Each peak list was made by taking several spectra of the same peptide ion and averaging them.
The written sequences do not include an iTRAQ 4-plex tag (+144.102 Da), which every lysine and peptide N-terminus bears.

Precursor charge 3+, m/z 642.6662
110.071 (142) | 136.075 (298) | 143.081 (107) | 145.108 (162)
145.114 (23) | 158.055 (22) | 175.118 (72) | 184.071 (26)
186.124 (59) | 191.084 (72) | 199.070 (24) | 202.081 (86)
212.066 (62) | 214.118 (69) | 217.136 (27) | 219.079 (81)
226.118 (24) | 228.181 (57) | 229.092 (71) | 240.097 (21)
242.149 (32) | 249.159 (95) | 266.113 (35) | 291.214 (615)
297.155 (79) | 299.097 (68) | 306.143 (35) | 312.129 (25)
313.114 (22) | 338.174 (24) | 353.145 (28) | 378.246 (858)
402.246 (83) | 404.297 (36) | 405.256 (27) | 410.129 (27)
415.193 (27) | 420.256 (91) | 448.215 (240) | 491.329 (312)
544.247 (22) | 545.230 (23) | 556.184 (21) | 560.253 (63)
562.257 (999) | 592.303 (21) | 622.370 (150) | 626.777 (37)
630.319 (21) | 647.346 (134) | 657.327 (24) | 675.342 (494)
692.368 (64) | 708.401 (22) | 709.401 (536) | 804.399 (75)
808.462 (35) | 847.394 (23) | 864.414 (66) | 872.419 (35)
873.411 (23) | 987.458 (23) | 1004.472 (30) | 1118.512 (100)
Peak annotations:
  291.21 y1 +K
  378.25 y2 +S
  491.33 y3 +I
  622.37 y4 +M
  709.40 y5 +S
  808.46 y6 +V
  448.22 b3 +SSE
  562.26 b4 +N
  675.34 b5 +I
  1004.47 b8 +QSN
  1118.51 b9 +N
  692.37 y5-NH3
  544.25 b4-H2O
  545.23 b4-NH3
  657.33 b5-H2O
  872.42 b7-H2O
  873.41 b7-NH3
  647.35 a5
  184.07 int SN-H2O
  186.12 int NV-CO
  191.08 int SM-CO
  202.08 int SN
  214.12 int NV
  219.08 int SM
  229.09 int NN
  242.15 int IQ
  415.19 int SNNV
  145.11 whole tag
Candidates:
1. SSENIQSNNVSMISK (prob. 99%)
Calculated monoisotopic mass: 1924.9768 Da; Share of listed intensity explained: 74%

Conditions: Source organism: Plasmodium falciparum. Fragmentation method: HCD.